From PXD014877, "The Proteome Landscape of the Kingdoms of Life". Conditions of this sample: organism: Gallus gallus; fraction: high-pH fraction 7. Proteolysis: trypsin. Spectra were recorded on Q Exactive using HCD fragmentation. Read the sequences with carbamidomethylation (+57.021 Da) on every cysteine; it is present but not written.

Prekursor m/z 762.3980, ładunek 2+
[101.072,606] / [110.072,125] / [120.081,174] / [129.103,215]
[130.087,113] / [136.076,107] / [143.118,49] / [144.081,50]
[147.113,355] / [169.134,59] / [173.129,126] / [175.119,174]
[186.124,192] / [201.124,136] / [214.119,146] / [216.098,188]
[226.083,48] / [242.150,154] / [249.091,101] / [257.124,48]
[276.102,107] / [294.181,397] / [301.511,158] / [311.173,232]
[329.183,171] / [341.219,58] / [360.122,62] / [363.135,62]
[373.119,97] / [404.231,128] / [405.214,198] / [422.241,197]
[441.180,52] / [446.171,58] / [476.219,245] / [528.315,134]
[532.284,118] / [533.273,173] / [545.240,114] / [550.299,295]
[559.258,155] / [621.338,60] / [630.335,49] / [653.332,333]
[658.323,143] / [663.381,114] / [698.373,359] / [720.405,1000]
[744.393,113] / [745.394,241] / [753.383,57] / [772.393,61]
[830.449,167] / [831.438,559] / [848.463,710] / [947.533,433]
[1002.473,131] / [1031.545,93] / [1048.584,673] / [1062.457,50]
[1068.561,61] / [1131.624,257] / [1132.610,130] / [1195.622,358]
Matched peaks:
- 101.072: Q immonium
- 120.081: F immonium
- 129.103: y1-18
- 130.087: y1-17
- 147.113: y1
- 173.129: a2
- 201.124: b2
- 216.098: internal-SQ
- 242.150: internal-LQ
- 249.091: internal-M[+15.9949]T
- 257.124: internal-QQ
- 276.102: internal-QM[+15.9949]
- 294.181: y2
- 311.173: b3-18
- 329.183: b3
- 363.135: internal-SQM[+15.9949]
- 404.231: y3-18
- 405.214: y3-17
- 422.241: y3
- 476.219: b4
- 533.273: y4-17
- 550.299: y4
- 559.258: b5-18
- 653.332: y11-18^2+
- 658.323: b6-18
- 663.381: y5
- 720.405: y6
- 831.438: y7-17
- 848.463: y7
- 947.533: y8
- 1031.545: y9-17
- 1048.584: y9
- 1131.624: y10-64
- 1195.622: y10
Call: LSQM[+15.9949]TVQGLQQFK
Reliability: 0.99
Elemental formula: C66H110N18O21S; Monoisotopic mass: 1522.7814 Da; Order not shown by the fragments: L1-S2